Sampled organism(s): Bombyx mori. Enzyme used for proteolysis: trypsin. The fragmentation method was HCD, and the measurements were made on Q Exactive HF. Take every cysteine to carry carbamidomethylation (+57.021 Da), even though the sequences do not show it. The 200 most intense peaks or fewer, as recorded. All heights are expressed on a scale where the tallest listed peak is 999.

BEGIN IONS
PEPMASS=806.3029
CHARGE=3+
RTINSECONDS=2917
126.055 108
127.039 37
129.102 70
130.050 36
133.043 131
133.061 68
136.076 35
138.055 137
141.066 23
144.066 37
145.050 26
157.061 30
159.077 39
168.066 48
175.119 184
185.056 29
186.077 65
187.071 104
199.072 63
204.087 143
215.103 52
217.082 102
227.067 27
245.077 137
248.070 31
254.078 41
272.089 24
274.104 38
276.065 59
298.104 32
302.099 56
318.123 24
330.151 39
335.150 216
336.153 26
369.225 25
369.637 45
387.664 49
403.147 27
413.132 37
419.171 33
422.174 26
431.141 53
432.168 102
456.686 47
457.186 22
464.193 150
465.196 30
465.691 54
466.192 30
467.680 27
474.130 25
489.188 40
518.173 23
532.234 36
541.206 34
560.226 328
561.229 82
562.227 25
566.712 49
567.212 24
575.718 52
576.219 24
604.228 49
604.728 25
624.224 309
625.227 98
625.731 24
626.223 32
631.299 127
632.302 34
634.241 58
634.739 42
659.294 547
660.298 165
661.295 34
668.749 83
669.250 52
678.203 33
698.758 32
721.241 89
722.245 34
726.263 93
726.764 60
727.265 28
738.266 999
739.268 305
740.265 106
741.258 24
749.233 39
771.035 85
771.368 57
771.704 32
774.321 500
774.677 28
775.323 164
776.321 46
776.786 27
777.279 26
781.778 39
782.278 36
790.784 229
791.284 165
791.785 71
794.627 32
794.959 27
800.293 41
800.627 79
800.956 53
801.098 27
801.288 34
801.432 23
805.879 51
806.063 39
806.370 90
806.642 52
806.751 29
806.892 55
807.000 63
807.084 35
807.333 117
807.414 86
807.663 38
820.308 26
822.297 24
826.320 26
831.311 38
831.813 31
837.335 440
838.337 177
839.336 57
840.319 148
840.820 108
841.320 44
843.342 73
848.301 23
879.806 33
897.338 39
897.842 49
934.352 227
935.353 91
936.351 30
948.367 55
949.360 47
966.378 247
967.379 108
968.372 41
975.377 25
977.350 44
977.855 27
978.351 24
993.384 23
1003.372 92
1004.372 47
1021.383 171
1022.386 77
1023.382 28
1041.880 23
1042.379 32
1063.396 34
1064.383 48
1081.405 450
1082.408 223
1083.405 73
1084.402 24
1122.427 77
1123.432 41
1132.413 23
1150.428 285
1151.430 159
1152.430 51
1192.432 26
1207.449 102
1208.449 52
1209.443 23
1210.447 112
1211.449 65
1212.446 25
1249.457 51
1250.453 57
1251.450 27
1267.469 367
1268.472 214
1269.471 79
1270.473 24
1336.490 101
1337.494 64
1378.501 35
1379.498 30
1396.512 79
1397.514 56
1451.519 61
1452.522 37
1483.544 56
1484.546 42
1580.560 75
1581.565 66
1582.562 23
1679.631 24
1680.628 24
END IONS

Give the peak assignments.
- y1, 175.119
- y2, 335.150
- y3, 464.193
- y4, 624.224
- y5, 738.266
- y5(2+), 369.637
- y6, 837.335
- y6(2+), 419.171
- y7, 966.378
- y8, 1081.405
- y8(2+), 541.206
- y9, 1210.447
- y10, 1267.469
- y10(2+), 634.241
- y11, 1396.512
- y11(2+), 698.758
- y12, 1483.544
- y13(2+), 822.297
- y14(2+), 879.806
- b3, 432.168
- b4, 489.188
- b5, 560.226
- b6, 659.294
- b6(2+), 330.151
- b7, 774.321
- b7(2+), 387.664
- b8, 934.352
- b8(2+), 467.680
- b9, 1021.383
- b10, 1150.428
- b10(2+), 575.718
- b11, 1207.449
- b11(2+), 604.228
- b12, 1336.490
- b12(2+), 668.749
- b13, 1451.519
- b13(2+), 726.263
- b14, 1580.560
- b14(2+), 790.784
- b15, 1679.631
- b15(2+), 840.319
- b16(2+), 897.338
- b17(2+), 977.350
- b18(2+), 1041.880
- y2-NH3, 318.123
- y5-NH3, 721.241
- y6-NH3, 820.308
- y7-H2O, 948.367
- y8-H2O, 1063.396
- y8-NH3, 1064.383
- y9-H2O, 1192.432
- y10-H2O, 1249.457
- y10-NH3, 1250.453
- y11-H2O, 1378.501
- b9-H2O, 1003.372
- b10-H2O, 1132.413
- b10-H2O(2+), 566.712
- b14-H2O(2+), 781.778
- b15-H2O(2+), 831.311
- a5, 532.234
- a6, 631.299
- a9, 993.384
- a10, 1122.427
- prec-H2O(3+), 800.293
- prec-NH3(3+), 800.627
- int(EG-CO), 159.077
- int(EG), 187.071
- int(SE-H2O), 199.072
- int(VD), 215.103
- int(SE), 217.082
- int(ED-H2O), 227.067
- int(ED), 245.077
- int(CS), 248.070
- int(SEG), 274.104
- int(CD), 276.065
- int(GED), 302.099
- int(SEGE), 403.147
- int(EGED), 431.141
- C(cam) immonium, 133.043
- y2+i, 336.153
- y3+i, 465.196
- b5+i, 561.229
- b5+2i, 562.227
- b10-H2O(2+)+i, 567.212
- b10(2+)+i, 576.219
- b11(2+)+i, 604.728
- y4+i, 625.227
- a6+i, 632.302
- y10(2+)+i, 634.739
- b6+i, 660.298
- b6+2i, 661.295
- b12(2+)+i, 669.250
- y5-NH3+i, 722.245
- b13(2+)+i, 726.764
- b13(2+)+2i, 727.265
- y5+i, 739.268
- y5+2i, 740.265
- b7+i, 775.323
- b7+2i, 776.321
- b14-H2O(2+)+i, 782.278
- b14(2+)+i, 791.284
- b14(2+)+2i, 791.785
- prec-NH3(3+)+i, 800.956
- prec-NH3(3+)+2i, 801.288
- b15-H2O(2+)+i, 831.813
- y6+i, 838.337
- y6+2i, 839.336
- b15(2+)+i, 840.820
- b15(2+)+2i, 841.320
- b16(2+)+i, 897.842
- b8+i, 935.353
- b8+2i, 936.351
- y7+i, 967.379
- b17(2+)+i, 977.855
- b17(2+)+2i, 978.351
- b9-H2O+i, 1004.372
- b9+i, 1022.386
- b9+2i, 1023.382
- b18(2+)+i, 1042.379
- y8+i, 1082.408
- y8+2i, 1083.405
- y8+3i, 1084.402
- a10+i, 1123.432
- b10+i, 1151.430
- b10+2i, 1152.430
- b11+i, 1208.449
- b11+2i, 1209.443
- y9+i, 1211.449
- y9+2i, 1212.446
- y10-NH3+i, 1251.450
- y10+i, 1268.472
- y10+2i, 1269.471
- y10+3i, 1270.473
- b12+i, 1337.494
- y11-H2O+i, 1379.498
- y11+i, 1397.514
- b13+i, 1452.522
- y12+i, 1484.546
- b14+i, 1581.565
- b14+2i, 1582.562
- b15+i, 1680.628

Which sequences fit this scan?
RCDGAVDCSEGEDEVNCECR - 99%

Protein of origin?
Hemolin (A0A8R2R804), residues 378 to 397 (not unique: other genes encoding it, 8).

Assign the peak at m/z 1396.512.
The peak at m/z 1396.512 comes from y11, that is, the last 11 residues (EGEDEVNCECR), charge 1+.

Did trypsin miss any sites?
Yes, 1; the enzyme did not cut after R1.